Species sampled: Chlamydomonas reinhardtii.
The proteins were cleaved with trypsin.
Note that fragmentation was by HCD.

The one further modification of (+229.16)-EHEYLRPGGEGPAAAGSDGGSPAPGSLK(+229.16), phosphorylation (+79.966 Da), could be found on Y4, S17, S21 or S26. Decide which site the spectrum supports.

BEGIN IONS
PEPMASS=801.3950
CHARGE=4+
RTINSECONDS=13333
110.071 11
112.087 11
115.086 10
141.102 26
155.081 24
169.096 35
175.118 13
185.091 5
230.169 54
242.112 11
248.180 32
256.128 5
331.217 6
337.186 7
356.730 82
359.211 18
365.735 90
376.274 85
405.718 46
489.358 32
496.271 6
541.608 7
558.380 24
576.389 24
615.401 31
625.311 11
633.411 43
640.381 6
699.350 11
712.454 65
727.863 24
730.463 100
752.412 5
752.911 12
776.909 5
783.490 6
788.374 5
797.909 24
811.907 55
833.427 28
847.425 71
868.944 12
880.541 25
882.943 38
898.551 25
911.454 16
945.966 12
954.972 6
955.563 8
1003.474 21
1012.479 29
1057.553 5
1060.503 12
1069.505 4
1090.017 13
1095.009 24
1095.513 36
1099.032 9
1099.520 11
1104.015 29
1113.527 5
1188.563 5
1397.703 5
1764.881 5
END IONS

When tested against b17++ at 954.972, b18++ at 1012.479 and b20++ at 1069.505, the placement at S21 holds and the placement at S17 does not. S21 fits y5++ at 365.735, y4 at 633.411 and y5 at 730.463; the alternative, S26, fails to. The evidence from b13++ at 811.907, b14++ at 847.425 and b15++ at 882.943 fits S21 and not Y4. S21 is the modified position, so the peptide reads (+229.16)-EHEYLRPGGEGPAAAGSDGGS(+79.97)PAPGSLK(+229.16).

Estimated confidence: 0.95
Ions assigned:
- 110.07: Imm-H
- 112.09: Imm-R-NH3
- 141.10: int PA-CO
- 155.08: int PG
- 169.10: int PA
- 230.17: whole tag
- 242.11: int PGS
- 331.22: a1
- 356.73: y5-H2O++
- 359.21: b1
- 365.74: y5++
- 376.27: y1
- 489.36: y2
- 496.27: b2
- 541.61: b13+++
- 558.38: y3-H2O
- 576.39: y3
- 615.40: y4-H2O
- 625.31: b3
- 633.41: y4
- 699.35: b10++
- 712.45: y5-H2O
- 727.86: b11++
- 730.46: y5
- 783.49: y6-H2O
- 788.37: b4
- 811.91: b13++
- 847.43: b14++
- 880.54: y7-H2O
- 882.94: b15++
- 898.55: y7
- 911.45: b16++
- 945.97: b17-H2O++
- 954.97: b17++
- 1003.47: b18-H2O++
- 1012.48: b18++
- 1057.55: b6
- 1060.50: b20-H2O++
- 1069.51: b20++
- 1104.02: b21-H3PO4++
- 1397.70: b10
- 1764.88: b15